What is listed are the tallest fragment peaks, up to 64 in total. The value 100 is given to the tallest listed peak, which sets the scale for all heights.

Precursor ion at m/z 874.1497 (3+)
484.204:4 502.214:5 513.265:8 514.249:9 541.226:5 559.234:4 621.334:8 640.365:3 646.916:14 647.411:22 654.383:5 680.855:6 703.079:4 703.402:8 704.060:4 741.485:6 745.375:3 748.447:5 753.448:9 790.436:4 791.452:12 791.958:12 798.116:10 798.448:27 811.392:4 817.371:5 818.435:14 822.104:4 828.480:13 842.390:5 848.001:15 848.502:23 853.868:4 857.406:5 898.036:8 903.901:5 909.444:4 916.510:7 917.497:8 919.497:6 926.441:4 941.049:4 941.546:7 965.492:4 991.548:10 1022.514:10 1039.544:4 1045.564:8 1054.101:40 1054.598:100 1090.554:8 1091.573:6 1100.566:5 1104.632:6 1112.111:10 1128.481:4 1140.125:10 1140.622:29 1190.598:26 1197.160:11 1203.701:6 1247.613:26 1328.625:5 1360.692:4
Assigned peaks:
* 741.485 = y7
* 647.411 = y12^2
* 748.447 = y14^2 +SD
* 791.958 = y15^2 +S
* 848.502 = y16^2 +I
* 898.036 = y17^2 +V
* 941.546 = y18^2 +S
* 1054.598 = y20^2 +PE
* 1112.111 = y21^2 +D
* 1140.622 = y22^2 +G
* 1197.160 = y23^2 +L
* 798.448 = y23^3
* 513.265 = b5
Potential peptides:
#1 LNLGDPESVISSDPIN[Deamidated]VKPVTAIIK | 0.70

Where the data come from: Enzyme used for proteolysis: trypsin. MS2 spectra: CID, acquired on LTQ Orbitrap Velos.